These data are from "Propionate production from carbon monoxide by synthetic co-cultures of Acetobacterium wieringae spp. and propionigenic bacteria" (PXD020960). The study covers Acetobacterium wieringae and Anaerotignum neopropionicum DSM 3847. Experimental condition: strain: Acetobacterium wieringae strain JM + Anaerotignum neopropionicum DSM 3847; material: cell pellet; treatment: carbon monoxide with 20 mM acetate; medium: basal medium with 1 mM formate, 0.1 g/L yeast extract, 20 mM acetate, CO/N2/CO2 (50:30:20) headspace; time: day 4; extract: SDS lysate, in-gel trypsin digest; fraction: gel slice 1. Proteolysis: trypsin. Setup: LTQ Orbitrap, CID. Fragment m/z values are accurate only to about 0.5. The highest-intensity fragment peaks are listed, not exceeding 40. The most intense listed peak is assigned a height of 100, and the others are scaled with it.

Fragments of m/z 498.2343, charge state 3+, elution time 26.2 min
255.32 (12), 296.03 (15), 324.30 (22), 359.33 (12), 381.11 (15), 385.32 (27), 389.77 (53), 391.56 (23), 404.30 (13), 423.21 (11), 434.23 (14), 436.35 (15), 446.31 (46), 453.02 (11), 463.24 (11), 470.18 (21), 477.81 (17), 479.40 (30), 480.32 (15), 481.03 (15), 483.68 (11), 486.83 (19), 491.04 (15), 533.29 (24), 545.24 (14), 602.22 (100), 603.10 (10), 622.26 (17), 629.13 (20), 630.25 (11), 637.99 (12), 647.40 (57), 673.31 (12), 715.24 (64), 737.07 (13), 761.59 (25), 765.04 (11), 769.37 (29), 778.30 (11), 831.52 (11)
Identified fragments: 404.30 y3 | 533.29 y4 | 647.40 y5 | 324.30 y5(2+) | 778.30 y6 | 389.77 y6(2+) | 446.31 y7(2+) | 715.24 b7 | 481.03 b9(2+) | 545.24 b10(2+) | 602.22 b6 or b11(2+)
ID: LSQMAAIMNENDR
How sure: good, 90%
Mods: none; Formula: C59H101N19O22S2; Mass error: +0.0 ppm; Explained intensity: 47%; Protein's organism: Acetobacterium wieringae; Precursor neutral mass: 1491.681 Da